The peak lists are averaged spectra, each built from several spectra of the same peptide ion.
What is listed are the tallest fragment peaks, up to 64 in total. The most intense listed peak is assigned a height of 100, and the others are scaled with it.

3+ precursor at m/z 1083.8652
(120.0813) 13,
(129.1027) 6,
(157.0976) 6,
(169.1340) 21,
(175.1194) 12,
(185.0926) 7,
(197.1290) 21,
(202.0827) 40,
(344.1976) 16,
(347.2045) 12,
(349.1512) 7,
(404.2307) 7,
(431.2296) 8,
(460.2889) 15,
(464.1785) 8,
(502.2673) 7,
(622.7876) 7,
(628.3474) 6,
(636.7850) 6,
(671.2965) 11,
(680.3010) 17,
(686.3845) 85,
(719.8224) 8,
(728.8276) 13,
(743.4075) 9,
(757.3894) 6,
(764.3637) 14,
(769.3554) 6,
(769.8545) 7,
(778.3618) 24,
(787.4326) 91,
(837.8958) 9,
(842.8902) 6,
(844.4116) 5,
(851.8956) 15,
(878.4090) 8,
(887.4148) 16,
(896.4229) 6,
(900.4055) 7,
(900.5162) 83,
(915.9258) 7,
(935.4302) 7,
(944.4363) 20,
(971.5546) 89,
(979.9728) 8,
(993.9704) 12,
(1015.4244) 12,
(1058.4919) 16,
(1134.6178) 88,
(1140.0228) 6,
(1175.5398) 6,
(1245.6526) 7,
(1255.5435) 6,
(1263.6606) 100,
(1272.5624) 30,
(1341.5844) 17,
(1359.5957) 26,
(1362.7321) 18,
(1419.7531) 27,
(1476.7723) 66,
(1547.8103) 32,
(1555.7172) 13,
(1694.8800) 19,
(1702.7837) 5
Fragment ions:
imm. F 120.0813
internal-GV-28 129.1027
internal-GV 157.0976
internal-PV-28 169.1340
y_1 175.1194
internal-SP 185.0926
internal-PV 197.1290
b_2 202.0827
internal-PVF 344.1976
y_3 347.2045
b_3 349.1512
internal-SPVF 431.2296
y_4 460.2889
b_4 464.1785
b_12^2 636.7850
b_13-18^2 671.2965
b_13^2 680.3010
y_6 686.3845
b_14-18^2 719.8224
b_14^2 728.8276
b_15-18^2 769.3554
b_15-17^2 769.8545
b_15^2 778.3618
y_7 787.4326
b_16-18^2 842.8902
b_16^2 851.8956
b_17-18^2 878.4090
b_17^2 887.4148
b_8 900.4055
y_8 900.5162
b_18^2 915.9258
b_19-18^2 935.4302
b_19^2 944.4363
y_9 971.5546
b_20^2 993.9704
b_9 1015.4244
b_21^2 1058.4919
y_10 1134.6178
b_22^2 1140.0228
b_23^2 1175.5398
y_11-18 1245.6526
b_12-17 1255.5435
y_11 1263.6606
b_12 1272.5624
b_13-18 1341.5844
b_13 1359.5957
y_12 1362.7321
y_13 1419.7531
y_14 1476.7723
y_15 1547.8103
b_15 1555.7172
y_16 1694.8800
b_16 1702.7837
Assignment: SNFDGKNHDTGVSPVFAGGVEYAITPEIATR [confident]
Monoisotopic mass: 3248.5738 Da
Matched intensity: 94%
Bond coverage: 22 of 30

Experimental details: The sample derives from Escherichia coli. Method used for fragmentation: HCD.